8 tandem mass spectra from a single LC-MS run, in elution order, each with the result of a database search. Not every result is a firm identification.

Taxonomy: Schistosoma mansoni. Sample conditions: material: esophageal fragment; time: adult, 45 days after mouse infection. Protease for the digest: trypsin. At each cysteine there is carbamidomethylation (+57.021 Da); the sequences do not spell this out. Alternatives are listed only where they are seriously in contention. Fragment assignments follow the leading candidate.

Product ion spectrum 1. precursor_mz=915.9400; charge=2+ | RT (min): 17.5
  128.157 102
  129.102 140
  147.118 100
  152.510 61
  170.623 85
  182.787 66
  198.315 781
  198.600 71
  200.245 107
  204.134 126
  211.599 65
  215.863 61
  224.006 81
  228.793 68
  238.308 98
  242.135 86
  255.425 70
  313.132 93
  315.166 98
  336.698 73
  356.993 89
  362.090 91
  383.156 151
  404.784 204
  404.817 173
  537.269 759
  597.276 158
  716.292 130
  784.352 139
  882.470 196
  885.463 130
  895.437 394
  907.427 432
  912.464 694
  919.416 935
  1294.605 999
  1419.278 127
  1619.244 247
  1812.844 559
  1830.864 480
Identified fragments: no ion series assigned
Potential peptides: unknown

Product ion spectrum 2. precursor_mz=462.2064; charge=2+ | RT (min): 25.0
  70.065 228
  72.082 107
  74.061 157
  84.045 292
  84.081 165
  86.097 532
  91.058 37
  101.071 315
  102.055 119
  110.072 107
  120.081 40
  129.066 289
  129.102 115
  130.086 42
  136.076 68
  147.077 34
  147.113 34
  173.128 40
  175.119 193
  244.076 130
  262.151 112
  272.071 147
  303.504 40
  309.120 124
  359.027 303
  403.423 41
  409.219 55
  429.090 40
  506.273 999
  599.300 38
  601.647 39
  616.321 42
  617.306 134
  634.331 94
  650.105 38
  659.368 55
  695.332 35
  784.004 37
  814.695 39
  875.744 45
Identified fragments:
m/z 175.119: y1 +R
m/z 262.151: y2 +S
m/z 409.219: y3 +F
m/z 506.273: y4 +P
m/z 634.331: y5 +Q
m/z 616.321: y5-H2O
m/z 617.306: y5-NH3
m/z 272.071: b2-H2O
m/z 102.055: a1
m/z 70.065: Imm-P
m/z 84.045: Imm-E-H2O
m/z 101.071: Imm-Q
m/z 120.081: Imm-F
Potential peptides: {"ECQPFSR": "high"}

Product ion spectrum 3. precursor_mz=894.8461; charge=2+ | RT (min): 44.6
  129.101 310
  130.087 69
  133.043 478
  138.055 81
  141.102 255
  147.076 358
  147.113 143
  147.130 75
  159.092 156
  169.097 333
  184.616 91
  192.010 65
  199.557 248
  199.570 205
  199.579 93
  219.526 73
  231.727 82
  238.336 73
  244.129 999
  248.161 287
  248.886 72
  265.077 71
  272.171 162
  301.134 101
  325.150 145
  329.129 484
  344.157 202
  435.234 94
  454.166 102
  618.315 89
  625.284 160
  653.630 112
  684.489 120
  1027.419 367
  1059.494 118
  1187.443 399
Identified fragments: no ion series assigned
Potential peptides: none found

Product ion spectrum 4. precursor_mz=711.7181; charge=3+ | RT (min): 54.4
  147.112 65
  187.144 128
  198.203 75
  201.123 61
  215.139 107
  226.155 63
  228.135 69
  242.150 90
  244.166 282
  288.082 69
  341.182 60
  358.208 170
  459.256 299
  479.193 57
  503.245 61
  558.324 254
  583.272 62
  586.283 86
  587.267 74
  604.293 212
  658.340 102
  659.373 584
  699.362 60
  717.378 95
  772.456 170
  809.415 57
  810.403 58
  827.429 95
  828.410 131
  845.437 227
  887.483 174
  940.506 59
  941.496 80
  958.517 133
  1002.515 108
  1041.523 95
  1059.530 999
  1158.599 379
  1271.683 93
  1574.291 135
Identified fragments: no ion series assigned
Potential peptides: none found

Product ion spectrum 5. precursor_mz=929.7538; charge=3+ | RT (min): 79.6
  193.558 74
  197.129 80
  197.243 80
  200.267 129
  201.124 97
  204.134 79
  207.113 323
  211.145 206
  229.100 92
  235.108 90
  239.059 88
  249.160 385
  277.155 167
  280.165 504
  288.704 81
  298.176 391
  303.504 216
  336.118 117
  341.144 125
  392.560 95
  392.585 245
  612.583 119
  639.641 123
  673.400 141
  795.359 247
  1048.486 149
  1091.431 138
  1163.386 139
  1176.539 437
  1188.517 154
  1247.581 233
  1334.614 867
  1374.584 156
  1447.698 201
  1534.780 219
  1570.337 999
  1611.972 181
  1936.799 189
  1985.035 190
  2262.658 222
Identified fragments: no ion series assigned
Potential peptides: no confident match

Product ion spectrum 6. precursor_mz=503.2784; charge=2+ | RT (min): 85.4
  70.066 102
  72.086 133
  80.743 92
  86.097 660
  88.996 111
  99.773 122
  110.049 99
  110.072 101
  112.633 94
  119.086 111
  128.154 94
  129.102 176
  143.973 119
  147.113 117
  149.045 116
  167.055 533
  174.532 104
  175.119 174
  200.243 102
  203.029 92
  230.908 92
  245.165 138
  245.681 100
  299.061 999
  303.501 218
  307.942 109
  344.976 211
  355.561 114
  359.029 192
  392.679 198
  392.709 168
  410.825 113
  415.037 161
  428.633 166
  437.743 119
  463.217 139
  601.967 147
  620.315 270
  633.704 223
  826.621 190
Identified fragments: no ion series assigned
Potential peptides: unidentified

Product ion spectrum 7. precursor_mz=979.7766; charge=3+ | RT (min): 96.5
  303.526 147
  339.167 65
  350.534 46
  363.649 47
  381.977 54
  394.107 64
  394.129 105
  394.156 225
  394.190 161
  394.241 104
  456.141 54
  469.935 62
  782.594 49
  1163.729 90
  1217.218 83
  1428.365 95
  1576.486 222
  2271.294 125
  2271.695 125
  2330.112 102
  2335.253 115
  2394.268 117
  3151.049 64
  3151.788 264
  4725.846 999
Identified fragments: no ion series assigned
Potential peptides: unknown

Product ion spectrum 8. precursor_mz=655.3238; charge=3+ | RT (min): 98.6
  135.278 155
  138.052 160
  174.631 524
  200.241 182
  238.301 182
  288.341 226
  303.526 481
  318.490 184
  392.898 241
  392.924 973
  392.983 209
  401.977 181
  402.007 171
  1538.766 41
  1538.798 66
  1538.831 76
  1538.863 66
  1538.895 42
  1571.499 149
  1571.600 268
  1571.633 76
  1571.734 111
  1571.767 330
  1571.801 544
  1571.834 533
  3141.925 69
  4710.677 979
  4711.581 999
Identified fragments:
m/z 1571.734: y13
Potential peptides: {"YKTTKIVHCEVNNDDK": "low"}